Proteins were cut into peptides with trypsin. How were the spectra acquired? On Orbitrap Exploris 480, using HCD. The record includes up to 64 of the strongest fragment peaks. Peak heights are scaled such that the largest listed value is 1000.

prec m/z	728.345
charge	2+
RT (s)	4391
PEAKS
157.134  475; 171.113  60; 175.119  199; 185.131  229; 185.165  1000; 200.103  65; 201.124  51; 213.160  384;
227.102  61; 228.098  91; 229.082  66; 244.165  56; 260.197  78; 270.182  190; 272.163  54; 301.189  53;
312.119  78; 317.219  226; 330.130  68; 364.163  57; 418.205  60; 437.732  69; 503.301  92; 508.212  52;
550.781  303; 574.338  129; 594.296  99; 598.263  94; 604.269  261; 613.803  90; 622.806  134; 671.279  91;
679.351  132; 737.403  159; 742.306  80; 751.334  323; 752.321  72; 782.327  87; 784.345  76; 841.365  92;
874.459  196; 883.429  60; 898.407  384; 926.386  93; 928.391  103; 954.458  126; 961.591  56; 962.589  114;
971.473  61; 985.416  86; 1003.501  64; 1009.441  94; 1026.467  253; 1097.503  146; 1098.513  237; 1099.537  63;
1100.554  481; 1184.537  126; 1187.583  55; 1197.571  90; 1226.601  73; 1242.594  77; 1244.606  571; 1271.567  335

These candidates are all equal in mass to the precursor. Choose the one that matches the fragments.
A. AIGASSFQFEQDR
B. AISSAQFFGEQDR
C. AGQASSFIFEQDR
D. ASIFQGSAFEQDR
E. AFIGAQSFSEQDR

B
Per candidate, the matched b and y ions number 4 for A, 11 for B, 3 for C, 4 for D and 2 for E.

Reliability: confident
Labelled peaks:
175.12: y1
418.21: y3
604.27: y5
751.33: y6
898.41: y7
1026.47: y8
1097.50: y9
1184.54: y10
1271.57: y11
185.13: b2
272.16: b3
1009.44: y8-17
157.13: a2
244.17: a3
Another precursor seems to contribute: VIGSPEHYAWGIK, 2+, precursor 728.88. Ions: b2 213.16, y2 260.20, b3 270.18, y3 317.22, y4 503.30, y5 574.34, y6 737.40, y7 874.46, b8 883.43, y8 1003.50, y9 1100.55, y10 1187.58, b11 1197.57, y11 1244.61